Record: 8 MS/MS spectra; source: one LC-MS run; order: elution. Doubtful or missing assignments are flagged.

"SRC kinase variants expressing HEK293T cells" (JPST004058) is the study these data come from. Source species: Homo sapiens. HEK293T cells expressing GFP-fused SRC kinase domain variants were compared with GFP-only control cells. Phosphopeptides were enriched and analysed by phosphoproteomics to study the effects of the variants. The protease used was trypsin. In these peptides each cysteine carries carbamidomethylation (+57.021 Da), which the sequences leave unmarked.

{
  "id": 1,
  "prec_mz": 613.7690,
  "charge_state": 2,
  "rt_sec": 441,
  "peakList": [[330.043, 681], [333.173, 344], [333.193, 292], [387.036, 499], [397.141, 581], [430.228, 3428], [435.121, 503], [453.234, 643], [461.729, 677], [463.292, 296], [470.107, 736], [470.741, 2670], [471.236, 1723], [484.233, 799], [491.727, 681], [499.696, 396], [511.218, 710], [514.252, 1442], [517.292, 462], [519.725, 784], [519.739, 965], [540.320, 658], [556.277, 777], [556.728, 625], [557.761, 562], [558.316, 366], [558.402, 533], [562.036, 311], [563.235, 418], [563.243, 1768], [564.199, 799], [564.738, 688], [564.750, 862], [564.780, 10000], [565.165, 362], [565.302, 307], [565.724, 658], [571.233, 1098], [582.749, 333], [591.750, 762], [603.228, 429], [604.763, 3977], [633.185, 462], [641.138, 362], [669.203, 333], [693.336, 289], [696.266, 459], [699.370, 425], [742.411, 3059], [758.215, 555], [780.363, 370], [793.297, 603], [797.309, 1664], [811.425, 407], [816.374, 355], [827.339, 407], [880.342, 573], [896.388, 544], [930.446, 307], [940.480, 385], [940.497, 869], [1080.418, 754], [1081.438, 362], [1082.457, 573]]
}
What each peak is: y3 333.173; y4 430.228; y9-H3PO4++ 470.741; b10-H3PO4++ 491.727; y9-NH3++ 511.218; y10-H3PO4++ 514.252; y9++ 519.725; y5-H2O 540.320; y5 558.316; y10++ 563.243; prec-H3PO4++ 564.780; b6-H3PO4 571.233; prec-H2O++ 604.763; b6 669.203; y7 742.411; b7 797.309; y8-H3PO4 811.425; y9-H3PO4 940.480; b10 1080.418
Assignment: TSES(ph)PSKPGEK 98%
Monoisotopic mass: 1225.5228 Da
Order not shown by the fragments: E3-S4, P5-S6, G9-E10

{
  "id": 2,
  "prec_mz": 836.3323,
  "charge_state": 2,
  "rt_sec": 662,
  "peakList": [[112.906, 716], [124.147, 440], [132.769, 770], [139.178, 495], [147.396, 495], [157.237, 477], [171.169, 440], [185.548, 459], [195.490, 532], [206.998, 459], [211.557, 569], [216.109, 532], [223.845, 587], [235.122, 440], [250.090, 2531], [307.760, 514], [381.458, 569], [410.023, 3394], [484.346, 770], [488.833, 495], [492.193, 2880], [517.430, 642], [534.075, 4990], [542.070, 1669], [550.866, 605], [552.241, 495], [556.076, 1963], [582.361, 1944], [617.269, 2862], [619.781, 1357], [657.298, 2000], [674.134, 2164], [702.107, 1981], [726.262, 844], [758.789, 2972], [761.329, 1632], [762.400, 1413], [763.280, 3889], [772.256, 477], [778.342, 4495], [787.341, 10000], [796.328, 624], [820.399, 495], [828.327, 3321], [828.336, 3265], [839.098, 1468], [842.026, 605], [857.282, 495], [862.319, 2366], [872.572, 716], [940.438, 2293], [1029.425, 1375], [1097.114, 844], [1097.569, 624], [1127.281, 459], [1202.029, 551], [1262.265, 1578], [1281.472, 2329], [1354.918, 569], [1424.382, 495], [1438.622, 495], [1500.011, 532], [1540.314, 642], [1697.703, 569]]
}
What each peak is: b5 657.298; y7 761.329; b13++ 763.280; prec-H3PO4++ 787.341; b11 1281.472
Assignment: KFDHESS(ph)PGTDEDK 65% / KFDHES(ph)SPGTDEDK 25%
The site of the modification is ambiguous.

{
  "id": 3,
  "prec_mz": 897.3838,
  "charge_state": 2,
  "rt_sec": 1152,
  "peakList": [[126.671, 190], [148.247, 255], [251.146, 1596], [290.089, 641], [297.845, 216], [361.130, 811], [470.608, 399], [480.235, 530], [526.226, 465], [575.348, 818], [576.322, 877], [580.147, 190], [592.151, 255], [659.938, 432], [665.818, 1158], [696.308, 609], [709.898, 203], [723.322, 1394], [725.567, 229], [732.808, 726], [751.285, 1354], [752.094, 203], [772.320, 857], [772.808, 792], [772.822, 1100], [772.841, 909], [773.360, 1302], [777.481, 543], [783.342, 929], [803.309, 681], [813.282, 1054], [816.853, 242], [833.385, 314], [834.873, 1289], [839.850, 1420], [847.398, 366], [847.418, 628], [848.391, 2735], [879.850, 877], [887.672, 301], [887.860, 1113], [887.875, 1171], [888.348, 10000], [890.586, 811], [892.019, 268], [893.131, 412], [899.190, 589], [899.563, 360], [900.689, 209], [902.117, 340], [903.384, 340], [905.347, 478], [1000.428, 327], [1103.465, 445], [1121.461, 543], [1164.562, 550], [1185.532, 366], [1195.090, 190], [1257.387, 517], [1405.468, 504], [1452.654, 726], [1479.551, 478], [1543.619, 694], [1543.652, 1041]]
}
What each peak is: b2 251.146; b6 696.308; y14-H3PO4++ 723.322; y14++ 772.320; y14++ M+1 772.822; b7 783.342; prec-H3PO4++ 848.391; b11-H3PO4 1121.461; b13 1479.551; y14 1543.619
Assignment: LHPCTSSGPDS(ph)PYPAK 80% / LHPCTSSGPDSPY(ph)PAK 10%
The site of the modification is ambiguous.

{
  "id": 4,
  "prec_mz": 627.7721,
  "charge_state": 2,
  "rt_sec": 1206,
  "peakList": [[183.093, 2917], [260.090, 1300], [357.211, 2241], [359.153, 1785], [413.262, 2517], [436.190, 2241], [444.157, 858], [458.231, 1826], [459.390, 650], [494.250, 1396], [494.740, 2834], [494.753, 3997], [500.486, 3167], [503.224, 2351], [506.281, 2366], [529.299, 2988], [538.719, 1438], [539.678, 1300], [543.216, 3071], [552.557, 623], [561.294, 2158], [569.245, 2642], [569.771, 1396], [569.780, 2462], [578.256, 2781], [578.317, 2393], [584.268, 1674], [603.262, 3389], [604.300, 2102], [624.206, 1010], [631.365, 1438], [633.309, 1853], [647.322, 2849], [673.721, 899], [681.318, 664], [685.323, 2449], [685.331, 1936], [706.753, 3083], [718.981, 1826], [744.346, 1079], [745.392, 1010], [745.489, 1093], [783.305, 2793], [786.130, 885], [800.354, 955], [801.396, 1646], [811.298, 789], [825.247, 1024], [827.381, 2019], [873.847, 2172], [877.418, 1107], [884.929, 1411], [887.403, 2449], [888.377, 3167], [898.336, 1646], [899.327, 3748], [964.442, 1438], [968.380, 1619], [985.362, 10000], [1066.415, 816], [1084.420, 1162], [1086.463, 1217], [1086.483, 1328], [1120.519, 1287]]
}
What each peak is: b4 357.211; internal VSDG 359.153; y4 458.231; y7-H3PO4 685.323; y7 783.305; y8-H3PO4 800.354; y9-H3PO4 887.403; y8 898.336; y9 985.362; y10-H2O 1066.415; y10 1084.420
Assignment: GLVSDGTS(ph)PGER 80% / GLVSDGT(ph)SPGER 5%
The site of the modification is ambiguous.

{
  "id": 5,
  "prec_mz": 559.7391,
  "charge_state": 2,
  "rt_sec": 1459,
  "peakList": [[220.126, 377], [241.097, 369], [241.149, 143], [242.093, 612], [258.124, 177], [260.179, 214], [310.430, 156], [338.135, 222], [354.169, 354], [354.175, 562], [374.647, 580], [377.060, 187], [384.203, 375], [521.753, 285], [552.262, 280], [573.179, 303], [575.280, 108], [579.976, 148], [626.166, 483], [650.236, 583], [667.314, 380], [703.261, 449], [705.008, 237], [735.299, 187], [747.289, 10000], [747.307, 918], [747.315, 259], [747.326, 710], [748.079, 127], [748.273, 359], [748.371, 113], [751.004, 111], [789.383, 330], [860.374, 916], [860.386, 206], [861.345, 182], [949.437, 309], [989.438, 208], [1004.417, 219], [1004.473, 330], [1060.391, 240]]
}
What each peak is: b3-H2O 241.097; b4-H2O 354.175; internal PTY(ph)M 573.179; y4 650.236; y5 747.289; y6 860.374; y8 1004.417
Assignment: NGSIPTY(ph)MR 90% / NGSIPT(ph)YMR 10%
The site of the modification is ambiguous.
Monoisotopic mass: 1117.4627 Da
Order not shown by the fragments: G2-S3, T6-R9

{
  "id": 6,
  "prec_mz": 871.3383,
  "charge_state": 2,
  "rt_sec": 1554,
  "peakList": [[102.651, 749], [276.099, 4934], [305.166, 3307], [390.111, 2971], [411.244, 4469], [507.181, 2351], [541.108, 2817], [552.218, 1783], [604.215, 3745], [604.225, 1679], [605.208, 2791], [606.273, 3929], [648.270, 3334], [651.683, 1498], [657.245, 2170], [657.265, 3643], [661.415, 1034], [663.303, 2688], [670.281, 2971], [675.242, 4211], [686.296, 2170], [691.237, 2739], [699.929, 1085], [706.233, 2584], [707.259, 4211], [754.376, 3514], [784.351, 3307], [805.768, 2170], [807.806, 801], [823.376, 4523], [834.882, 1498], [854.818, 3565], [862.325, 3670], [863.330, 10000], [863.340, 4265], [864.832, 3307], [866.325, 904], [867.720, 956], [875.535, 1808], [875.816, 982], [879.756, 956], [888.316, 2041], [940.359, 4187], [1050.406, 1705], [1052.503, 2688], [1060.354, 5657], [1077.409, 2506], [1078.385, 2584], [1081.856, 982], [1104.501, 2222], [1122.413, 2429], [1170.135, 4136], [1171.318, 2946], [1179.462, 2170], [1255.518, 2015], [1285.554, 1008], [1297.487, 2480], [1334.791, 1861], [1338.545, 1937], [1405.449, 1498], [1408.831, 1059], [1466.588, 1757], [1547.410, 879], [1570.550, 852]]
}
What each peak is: b2 276.099; b4 552.218; y4 604.215; b5-NH3 648.270; y5-H2O 657.245; y5 675.242; prec-H2O++ 862.325; b8-NH3 1050.406; y8-NH3 1060.354; y11 1466.588
Assignment: QM(ox)EFLCNQAGY(ph)ER 90%
Monoisotopic mass: 1740.6637 Da
Order not shown by the fragments: Q1-M2, E3-F4, L5-Q8, G10-R13

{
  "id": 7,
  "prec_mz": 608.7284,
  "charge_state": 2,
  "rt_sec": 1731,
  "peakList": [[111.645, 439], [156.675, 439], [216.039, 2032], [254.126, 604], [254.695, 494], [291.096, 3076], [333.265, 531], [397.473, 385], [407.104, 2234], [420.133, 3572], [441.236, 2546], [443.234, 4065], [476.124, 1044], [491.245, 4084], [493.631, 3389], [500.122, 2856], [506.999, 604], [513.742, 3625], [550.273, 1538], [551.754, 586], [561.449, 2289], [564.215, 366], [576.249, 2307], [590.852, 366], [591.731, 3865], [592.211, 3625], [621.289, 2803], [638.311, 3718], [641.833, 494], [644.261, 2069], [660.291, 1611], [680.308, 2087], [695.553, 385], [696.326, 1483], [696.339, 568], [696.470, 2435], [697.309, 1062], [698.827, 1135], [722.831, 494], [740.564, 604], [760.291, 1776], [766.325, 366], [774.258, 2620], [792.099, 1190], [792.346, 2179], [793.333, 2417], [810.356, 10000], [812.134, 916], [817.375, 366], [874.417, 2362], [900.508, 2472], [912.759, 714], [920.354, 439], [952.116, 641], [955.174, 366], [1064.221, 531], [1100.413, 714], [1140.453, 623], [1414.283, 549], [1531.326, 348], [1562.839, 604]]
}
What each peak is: b2 407.104; y4 491.245; y5-NH3 621.289; y5 638.311; y7-H2O 792.346; y7-NH3 793.333; y7 810.356
Assignment: YY(ph)DGFMGQR 55% / Y(ph)YDGFMGQR 35%
The site of the modification is ambiguous.

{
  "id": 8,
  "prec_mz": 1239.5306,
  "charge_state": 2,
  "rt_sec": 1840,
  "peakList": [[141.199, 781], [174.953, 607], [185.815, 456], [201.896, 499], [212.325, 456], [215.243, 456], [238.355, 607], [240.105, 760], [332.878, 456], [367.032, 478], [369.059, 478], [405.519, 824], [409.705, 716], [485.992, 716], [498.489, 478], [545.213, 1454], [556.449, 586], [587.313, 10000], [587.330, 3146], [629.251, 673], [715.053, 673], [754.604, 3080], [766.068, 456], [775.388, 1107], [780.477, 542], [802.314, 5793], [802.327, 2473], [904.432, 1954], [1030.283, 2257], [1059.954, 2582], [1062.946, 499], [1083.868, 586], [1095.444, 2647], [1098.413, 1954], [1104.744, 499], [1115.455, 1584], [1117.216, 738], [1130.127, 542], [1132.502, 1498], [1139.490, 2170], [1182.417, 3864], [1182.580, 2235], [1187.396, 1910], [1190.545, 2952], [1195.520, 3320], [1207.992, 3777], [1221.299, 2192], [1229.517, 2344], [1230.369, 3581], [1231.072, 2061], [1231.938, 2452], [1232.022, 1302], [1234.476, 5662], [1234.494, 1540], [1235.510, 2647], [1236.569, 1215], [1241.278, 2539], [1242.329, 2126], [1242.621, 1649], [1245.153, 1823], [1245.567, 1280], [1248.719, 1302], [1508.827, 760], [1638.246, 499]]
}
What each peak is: b5 545.213; y5 587.313; y7 775.388; b7 802.327; y8 904.432; prec-H3PO4++ 1190.545; y10 1234.494
Assignment: NSVDEQEETVISY(ph)ESTPEVSR 50% / NSVDEQEETVIS(ph)YESTPEVSR 40%
The site of the modification is ambiguous.